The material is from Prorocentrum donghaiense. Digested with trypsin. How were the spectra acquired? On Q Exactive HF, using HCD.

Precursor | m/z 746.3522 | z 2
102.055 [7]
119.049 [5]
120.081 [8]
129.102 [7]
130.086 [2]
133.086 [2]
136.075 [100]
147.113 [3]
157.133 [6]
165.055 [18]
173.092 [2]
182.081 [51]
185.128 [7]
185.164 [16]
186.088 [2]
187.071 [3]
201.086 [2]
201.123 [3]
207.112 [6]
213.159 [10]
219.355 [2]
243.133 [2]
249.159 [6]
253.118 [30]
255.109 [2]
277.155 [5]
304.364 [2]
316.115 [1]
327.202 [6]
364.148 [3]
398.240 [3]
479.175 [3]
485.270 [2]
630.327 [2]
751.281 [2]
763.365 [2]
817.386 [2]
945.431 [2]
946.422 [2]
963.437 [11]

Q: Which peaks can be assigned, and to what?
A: 182.081 -> y1, 253.118 -> y2, 213.159 -> b2, 327.202 -> b3, 398.240 -> b4, 485.270 -> b5, 763.365 -> b7, 963.437 -> b9, 630.327 -> b6-H2O, 945.431 -> b9-H2O, 946.422 -> b9-NH3, 185.164 -> a2, 157.133 -> int(LA-CO), 173.092 -> int(AE-CO), 185.128 -> int(LA), 186.088 -> int(NA), 187.071 -> int(DA), 201.086 -> int(AE), 249.159 -> int(YL-CO), 277.155 -> int(YL), 316.115 -> int(DAE), 364.148 -> int(AEY), 479.175 -> int(YDAE), 102.055 -> immonium E, 136.075 -> immonium Y

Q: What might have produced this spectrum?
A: LVNASYDAEYLAY - 99%

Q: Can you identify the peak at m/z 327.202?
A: At m/z 327.202 the ion is b3, which denotes the first 3 residues (LVN), charge 1+.

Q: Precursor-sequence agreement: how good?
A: Taking 746.3537 as the calculated m/z, the error equals -2.1 ppm.